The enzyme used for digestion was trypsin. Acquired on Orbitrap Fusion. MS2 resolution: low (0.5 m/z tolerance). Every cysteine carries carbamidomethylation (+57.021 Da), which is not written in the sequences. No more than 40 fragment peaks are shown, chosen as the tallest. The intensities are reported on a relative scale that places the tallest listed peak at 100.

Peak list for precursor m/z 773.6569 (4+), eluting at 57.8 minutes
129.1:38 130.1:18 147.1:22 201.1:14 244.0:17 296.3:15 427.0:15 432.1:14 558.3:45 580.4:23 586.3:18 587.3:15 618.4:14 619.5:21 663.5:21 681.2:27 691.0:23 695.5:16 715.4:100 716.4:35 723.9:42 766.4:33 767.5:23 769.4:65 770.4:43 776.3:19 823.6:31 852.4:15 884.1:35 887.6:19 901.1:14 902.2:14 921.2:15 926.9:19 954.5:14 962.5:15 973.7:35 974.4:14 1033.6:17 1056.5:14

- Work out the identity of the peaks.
  129.1: y1-H2O | 147.1: y1 | 201.1: b2 | 296.3: b3-H2O | 427.0: y8²⁺ | 580.4: b5 | 618.4: y6 | 695.5: b6 | 715.4: y7 | 716.4: y7+i | 723.9: b14²⁺ | 766.4: b7 | 769.4: parent-H2O⁴⁺ | 776.3: y22³⁺ | 823.6: y15²⁺ | 852.4: y8 | 884.1: y25³⁺ | 887.6: y16²⁺ | 926.9: y26³⁺ | 962.5: b9 | 973.7: y18²⁺ | 1033.6: b10

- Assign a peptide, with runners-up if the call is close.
  VTIEHDAPVALGDKLEIISHTHPPGTTDK (99%)

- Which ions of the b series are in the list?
  b2, b5, b6, b7, b9, b10 and b14.